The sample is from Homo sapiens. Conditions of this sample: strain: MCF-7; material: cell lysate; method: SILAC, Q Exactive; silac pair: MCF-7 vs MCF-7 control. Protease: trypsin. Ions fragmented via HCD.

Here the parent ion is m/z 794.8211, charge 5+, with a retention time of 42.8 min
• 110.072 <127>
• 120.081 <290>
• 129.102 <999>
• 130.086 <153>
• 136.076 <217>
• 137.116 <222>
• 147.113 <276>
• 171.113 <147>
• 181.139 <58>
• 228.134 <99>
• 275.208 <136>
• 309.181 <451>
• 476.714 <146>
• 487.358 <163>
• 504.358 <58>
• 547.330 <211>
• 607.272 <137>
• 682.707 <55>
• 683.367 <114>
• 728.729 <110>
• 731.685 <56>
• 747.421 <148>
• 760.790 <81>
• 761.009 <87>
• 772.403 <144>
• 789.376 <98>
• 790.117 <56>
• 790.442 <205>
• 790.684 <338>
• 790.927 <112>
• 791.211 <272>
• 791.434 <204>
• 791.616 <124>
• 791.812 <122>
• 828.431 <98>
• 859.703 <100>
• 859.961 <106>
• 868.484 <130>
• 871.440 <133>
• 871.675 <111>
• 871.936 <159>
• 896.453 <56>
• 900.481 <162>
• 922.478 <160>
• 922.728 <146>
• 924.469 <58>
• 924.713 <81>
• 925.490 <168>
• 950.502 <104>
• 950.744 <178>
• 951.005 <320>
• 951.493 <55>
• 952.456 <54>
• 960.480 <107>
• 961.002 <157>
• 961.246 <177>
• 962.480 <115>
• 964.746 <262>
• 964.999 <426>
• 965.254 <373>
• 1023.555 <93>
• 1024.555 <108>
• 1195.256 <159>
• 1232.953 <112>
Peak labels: y1 at 147.113, y2 at 275.208, y4 at 487.358, y9 2+ at 547.330, y13 2+ at 747.421, y15 2+ at 868.484, y17 2+ at 1023.555, y17 3+ at 682.707, b2 at 171.113, b16 2+ at 962.480, y1-H2O at 129.102, y1-NH3 at 130.086, prec-NH3 5+ at 791.211, H immonium at 110.072, F immonium at 120.081, Y immonium at 136.076
Best match: IGNSYFKEEKYKDAIHFYNKSLAEHRTPDVLKK as its M+1 isotope (probable, 90%)
PTMs: none; Chemical formula: C182H278N48O52; Bonds covered: 8 of 32; Protein match: Stress-induced-phosphoprotein 1 (STIP1, P31948); Location: 306-338; Species: Homo sapiens; Precursor neutral mass: 3969.069 Da (M+1 peak)